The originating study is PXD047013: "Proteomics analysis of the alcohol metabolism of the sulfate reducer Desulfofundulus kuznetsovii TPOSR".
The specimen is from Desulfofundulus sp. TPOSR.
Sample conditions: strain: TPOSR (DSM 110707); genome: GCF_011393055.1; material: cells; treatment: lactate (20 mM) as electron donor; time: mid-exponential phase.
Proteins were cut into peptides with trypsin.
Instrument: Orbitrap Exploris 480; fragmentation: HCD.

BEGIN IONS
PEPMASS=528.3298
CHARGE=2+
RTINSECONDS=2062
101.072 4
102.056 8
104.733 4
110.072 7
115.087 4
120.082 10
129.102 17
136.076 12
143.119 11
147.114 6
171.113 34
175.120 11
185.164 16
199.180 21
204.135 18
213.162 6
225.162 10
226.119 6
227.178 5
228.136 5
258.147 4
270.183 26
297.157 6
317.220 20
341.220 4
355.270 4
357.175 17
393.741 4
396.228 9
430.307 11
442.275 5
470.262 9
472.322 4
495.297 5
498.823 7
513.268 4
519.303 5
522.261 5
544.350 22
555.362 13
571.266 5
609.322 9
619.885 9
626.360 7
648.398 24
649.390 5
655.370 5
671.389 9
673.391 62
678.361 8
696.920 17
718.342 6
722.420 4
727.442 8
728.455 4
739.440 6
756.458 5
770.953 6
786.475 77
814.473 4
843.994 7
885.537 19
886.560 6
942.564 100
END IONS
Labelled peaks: 147.114 is y1+, 204.135 is y2+, 317.220 is y3+, 430.307 is y4+, 544.350 is y5+, 673.391 is y6+, 786.475 is y7+, 393.741 is y7++, 885.537 is y8+, 942.564 is y9+, 171.113 is b2+, 270.183 is b3+, 626.360 is b6+, 739.440 is b7+, 129.102 is y1-H2O+, 609.322 is b6-NH3+, 722.420 is b7-NH3+, 143.119 is a2+, 185.164 is internal-VI-CO, 199.180 is internal-LL-CO, 213.162 is internal-VI, 227.178 is internal-LL, 228.136 is internal-NL, 341.220 is internal-NLL, 470.262 is internal-IENL, 102.056 is imm(E)
Peptide: IGVIENLLGK
Certainty: almost certain
Monoisotopic mass: 1054.6386 Da; Error: +6.1 ppm; Intensity explained: 65%; Neutral mass: 1054.645 Da; Residues the ladder does not order: none